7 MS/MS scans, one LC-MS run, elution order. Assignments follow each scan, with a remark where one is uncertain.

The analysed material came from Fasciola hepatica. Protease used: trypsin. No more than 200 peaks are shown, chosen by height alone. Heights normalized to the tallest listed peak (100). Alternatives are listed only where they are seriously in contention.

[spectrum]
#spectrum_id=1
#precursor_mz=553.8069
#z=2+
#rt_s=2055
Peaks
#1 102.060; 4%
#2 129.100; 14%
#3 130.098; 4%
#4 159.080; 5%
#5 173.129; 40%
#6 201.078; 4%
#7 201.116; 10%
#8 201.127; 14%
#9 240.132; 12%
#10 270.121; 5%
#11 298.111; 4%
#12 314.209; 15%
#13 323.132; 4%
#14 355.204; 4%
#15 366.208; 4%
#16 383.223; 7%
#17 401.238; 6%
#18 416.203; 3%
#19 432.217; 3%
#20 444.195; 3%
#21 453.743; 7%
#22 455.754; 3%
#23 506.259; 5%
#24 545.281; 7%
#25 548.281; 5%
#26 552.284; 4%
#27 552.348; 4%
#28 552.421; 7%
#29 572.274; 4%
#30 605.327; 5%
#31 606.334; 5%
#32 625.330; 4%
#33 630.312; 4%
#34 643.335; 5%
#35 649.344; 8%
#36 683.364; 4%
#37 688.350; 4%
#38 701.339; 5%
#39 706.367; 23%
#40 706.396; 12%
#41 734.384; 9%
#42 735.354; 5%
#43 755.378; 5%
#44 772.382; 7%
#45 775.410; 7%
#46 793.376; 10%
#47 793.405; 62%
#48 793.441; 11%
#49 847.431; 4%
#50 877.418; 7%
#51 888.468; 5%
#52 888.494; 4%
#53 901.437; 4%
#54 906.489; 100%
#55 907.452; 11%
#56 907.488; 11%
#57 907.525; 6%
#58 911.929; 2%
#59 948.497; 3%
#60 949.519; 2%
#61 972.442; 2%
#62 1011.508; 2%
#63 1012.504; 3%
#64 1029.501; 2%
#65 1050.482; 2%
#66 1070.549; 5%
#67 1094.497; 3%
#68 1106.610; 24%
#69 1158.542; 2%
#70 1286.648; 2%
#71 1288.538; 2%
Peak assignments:
- 649.34: y7
- 706.37: y8 +G
- 793.41: y9 +S
- 906.49: y10 +L
- 453.74: y10++
- 201.13: b2 +TV
- 314.21: b3 +L
- 401.24: b4 +S
- 688.35: y8-H2O
- 775.41: y9-H2O
- 888.47: y10-H2O
- 383.22: b4-H2O
- 772.38: b9-H2O
- 173.13: a2
- 545.28: parent-NH3++
- 1106.61: parent
- 907.49: y10 M+1
Best match: TVLSGTSGSVAK - 75%

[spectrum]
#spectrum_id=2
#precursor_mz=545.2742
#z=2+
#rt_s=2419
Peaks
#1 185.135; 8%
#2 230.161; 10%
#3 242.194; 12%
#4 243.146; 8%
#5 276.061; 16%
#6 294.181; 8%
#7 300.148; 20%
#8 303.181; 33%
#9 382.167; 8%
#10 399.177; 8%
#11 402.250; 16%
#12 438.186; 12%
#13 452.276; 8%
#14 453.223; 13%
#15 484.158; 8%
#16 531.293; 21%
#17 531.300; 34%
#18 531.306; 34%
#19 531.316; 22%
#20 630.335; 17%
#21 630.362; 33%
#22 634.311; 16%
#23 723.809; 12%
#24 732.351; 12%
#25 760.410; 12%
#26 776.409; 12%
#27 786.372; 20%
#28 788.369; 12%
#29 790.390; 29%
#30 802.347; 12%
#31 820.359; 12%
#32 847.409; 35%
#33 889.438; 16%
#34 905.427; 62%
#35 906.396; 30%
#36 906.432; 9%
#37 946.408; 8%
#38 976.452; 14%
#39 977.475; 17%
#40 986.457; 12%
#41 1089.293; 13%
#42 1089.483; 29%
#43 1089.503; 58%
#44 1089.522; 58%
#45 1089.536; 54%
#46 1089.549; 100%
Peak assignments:
- 303.18: y3 +AGR
- 402.25: y4 +V
- 531.29: y5 +E
- 630.36: y6 +V
- 790.39: y7 +C[+57.0215]
- 905.43: y8 +D
- 453.22: y8++
- 976.45: y9 +A
- 1089.55: parent
- 906.43: y8 M+1
Best match: LADC[+57.0215]VEVAGR - 98%
Protein: Pcd6 interacting protein (D915_001963, A0A4E0S286) | Order taken from the database: A8-R10

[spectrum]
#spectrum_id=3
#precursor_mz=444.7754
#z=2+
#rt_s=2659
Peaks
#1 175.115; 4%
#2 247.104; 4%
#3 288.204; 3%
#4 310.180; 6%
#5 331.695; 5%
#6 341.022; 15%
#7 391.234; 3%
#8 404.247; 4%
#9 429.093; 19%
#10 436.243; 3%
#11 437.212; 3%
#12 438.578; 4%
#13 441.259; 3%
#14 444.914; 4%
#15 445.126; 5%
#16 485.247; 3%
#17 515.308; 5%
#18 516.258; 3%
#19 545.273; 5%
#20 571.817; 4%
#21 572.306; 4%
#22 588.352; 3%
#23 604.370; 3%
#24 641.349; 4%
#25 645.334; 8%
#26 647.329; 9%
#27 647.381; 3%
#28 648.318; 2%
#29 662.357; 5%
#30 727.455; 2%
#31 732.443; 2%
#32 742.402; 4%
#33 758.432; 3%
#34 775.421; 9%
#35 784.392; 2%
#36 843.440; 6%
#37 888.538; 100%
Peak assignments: none made
Best match: none found

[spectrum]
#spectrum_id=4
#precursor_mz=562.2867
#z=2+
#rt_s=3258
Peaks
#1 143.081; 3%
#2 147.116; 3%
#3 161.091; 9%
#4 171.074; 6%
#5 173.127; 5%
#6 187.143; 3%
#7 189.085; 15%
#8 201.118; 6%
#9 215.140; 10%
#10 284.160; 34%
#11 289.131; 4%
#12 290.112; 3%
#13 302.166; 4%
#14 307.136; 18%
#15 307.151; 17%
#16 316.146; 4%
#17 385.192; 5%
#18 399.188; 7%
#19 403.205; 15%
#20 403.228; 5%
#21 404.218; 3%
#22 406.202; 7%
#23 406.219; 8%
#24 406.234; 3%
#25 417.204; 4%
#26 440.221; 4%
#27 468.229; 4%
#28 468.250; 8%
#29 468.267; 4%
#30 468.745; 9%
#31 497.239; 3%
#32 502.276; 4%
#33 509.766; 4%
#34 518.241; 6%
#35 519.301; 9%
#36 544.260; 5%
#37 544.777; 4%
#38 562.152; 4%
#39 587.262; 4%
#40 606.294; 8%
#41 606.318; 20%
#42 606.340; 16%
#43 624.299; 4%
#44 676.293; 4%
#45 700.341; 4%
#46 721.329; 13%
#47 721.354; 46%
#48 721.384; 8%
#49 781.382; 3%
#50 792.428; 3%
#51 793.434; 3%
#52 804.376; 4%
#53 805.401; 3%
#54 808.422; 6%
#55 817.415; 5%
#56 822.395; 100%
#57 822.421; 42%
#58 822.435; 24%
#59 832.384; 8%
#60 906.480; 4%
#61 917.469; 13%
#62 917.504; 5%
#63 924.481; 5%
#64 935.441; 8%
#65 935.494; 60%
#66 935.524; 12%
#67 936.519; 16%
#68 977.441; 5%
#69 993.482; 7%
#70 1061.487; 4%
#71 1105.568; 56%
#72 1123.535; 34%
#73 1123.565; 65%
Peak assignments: none made
Best match: no reliable match

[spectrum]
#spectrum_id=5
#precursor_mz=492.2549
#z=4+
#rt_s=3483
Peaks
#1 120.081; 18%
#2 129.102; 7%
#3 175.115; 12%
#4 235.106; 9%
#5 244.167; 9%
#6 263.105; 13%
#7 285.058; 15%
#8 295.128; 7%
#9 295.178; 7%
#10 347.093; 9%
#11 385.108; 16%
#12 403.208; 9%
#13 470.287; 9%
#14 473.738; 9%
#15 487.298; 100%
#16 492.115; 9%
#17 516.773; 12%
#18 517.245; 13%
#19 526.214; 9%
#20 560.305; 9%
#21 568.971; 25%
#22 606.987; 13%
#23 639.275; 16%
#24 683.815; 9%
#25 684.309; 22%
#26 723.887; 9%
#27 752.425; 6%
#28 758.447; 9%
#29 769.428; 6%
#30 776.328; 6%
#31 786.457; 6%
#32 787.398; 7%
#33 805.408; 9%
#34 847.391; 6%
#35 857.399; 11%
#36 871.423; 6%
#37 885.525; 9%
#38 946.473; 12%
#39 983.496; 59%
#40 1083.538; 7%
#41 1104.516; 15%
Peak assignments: none made
Best match: no peptide assigned

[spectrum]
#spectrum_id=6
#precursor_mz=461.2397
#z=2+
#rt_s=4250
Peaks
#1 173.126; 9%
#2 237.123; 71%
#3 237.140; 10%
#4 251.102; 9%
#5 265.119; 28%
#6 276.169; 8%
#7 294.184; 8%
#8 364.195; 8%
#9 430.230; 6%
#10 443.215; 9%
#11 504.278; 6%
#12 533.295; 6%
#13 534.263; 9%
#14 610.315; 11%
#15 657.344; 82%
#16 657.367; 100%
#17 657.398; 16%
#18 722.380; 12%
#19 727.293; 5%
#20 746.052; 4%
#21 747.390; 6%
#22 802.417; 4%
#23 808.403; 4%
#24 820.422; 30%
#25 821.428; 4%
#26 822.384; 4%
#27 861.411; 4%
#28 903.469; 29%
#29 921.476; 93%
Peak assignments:
- 294.18: y2 +FK
- 657.37: y5 +SYL
- 820.42: y6 +Y
- 265.12: b2 +TY
- 276.17: y2-H2O
- 802.42: y6-H2O
- 237.12: a2
- 921.48: parent
- 251.10: internal-YS
- 821.43: y6 M+1
Best match: TYSYLFK - 45%

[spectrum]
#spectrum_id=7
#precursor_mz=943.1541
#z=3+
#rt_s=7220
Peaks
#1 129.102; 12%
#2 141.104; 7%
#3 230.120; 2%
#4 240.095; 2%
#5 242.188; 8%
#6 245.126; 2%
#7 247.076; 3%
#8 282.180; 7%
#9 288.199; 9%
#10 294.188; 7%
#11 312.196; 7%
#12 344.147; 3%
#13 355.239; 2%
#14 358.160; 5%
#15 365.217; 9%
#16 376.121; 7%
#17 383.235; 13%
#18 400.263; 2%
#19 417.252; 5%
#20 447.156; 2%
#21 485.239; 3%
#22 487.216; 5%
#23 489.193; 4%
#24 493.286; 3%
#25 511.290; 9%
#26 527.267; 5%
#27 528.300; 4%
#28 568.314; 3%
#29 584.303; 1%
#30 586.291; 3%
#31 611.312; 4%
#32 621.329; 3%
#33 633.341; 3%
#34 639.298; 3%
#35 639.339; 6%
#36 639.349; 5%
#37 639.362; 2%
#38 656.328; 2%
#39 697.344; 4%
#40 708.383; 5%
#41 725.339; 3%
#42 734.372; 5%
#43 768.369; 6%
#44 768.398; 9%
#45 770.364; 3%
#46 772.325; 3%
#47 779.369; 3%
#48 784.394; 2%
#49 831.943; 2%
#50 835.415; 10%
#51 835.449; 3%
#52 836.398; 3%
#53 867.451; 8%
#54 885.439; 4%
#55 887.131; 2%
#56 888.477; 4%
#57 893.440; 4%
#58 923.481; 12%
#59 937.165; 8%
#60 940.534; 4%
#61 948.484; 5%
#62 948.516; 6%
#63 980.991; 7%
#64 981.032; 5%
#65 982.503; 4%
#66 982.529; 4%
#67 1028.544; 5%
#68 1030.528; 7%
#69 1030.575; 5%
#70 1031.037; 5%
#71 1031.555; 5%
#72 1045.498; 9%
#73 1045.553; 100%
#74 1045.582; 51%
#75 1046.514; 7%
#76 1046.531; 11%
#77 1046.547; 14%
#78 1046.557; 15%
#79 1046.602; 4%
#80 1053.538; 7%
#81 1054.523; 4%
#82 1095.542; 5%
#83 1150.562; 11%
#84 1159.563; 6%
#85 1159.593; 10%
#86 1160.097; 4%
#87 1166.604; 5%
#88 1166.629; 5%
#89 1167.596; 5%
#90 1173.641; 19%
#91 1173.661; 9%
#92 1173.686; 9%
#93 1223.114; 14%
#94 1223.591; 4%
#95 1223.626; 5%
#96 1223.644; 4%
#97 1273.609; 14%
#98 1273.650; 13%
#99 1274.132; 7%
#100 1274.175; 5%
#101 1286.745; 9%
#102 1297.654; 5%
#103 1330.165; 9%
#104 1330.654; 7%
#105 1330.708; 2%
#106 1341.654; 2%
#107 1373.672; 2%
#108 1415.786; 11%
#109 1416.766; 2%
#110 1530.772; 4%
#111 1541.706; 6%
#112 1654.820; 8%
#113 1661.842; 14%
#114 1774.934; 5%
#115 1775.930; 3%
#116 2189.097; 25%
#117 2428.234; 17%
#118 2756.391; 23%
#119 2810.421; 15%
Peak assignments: none made
Best match: unknown